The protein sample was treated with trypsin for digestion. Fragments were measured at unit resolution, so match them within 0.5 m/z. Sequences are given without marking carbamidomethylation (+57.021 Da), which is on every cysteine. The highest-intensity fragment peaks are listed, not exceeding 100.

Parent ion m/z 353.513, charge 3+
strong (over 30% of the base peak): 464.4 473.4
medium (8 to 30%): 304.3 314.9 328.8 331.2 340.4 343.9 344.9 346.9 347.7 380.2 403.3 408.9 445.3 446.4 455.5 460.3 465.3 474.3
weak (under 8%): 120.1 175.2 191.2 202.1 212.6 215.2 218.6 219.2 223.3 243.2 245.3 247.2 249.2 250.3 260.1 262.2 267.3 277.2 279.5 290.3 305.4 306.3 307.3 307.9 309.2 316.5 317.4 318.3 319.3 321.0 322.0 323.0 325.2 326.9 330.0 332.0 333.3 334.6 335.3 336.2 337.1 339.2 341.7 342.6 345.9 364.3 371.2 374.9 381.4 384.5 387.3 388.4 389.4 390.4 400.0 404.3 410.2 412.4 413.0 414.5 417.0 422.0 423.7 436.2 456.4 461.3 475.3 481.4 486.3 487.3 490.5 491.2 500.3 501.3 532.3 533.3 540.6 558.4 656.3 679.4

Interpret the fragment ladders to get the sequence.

Precursor at m/z 353.513 and 3+, hence neutral mass 1057.517 Da.

y series (read from the C-terminus; start 19.018, water plus a proton):
y1 175.2: +156.2 = R
y2 304.3: +129.1 = E
y3 403.3: +99.0 = V
y4 532.3: +129.0 = E
y5 679.4: +147.1 = F
From the final y ion to the whole peptide (MH+): 379.1 = a stretch that the mass alone does not identify

The b ladder begins at 1.007 (a proton) and is read from the N-terminus:
b2 243.2: +242.2 = tentatively E + L/I, or K/Q + N, order unknown
b3 380.2: +137.0 = H
b5 656.3: +276.1 = tentatively E + F, or E + M(+15.99), or L/I + Y, order unknown
Gap between the last b ion and the whole peptide (MH+, less water): 384.2 = a stretch that the mass alone does not identify

These singly charged ions give only part of the sequence: [242.2 Da]HFEVER.

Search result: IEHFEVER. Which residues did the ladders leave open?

242.2: IE, 242.127 by calculation
Its calculated mass is 1057.519 Da, and the precursor gives 1057.517.

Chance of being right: 99%
Interpreted peaks: y1 +R (175.2), y2 +E (304.3), y3 +V (403.3), y4 +E (532.3), y5 +F (679.4), y5++ (340.4), y6++ +H (408.9), y7++ +E (473.4), b2 +IE (243.2), b3 +H (380.2), b5 +FE (656.3), b5++ (328.8), y7-H2O++ (464.4), parent-H2O+++ (347.7), Imm-F (120.1), b3 iso1 (381.4), y4 iso1 (533.3)